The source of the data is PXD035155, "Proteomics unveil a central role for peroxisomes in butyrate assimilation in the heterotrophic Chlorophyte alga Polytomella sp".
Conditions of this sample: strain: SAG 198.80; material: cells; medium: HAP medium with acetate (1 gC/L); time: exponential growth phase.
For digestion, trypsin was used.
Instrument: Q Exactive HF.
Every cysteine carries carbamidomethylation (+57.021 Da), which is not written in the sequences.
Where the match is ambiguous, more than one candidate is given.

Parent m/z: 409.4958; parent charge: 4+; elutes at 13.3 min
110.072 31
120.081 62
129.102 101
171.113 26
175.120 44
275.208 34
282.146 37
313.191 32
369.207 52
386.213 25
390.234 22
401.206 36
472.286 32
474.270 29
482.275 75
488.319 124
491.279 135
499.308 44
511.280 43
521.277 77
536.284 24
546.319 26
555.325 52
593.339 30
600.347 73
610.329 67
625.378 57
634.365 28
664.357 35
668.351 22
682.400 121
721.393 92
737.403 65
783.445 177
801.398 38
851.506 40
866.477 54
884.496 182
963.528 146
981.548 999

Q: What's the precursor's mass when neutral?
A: Neutral mass = 4 × (m/z − 1.00728) = 1633.954 Da.

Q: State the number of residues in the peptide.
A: It contains 15 residues.

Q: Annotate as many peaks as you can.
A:
mz,ion
175.12,y1 +R
488.32,y4 +TVL
625.38,y5 +H
313.19,y5 2+
682.40,y6 +G
783.45,y7 +T
884.50,y8 +T
981.55,y9 +P
491.28,y9 2+
555.33,y10 2+ +K
866.48,y8-H2O
963.53,y9-H2O
482.28,y9-H2O 2+
546.32,y10-H2O 2+
110.07,imm H

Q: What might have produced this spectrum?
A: IPTTLKPTTGHTVLR
Confidence: 99%
Other possibilities: nothing close

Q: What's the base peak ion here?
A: At m/z 981.548: y9, corresponding to the last 9 residues (PTTGHTVLR), charge 1+.

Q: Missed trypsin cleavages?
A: No, none.

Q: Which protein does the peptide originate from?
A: diaminopimelate epimerase (PPAR00522_LOCUS17895, A0A7S0VFM3, Polytomella parva), residues 155 to 169.

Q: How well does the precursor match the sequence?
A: With a calculated m/z of 409.4952, the error comes to +1.6 ppm.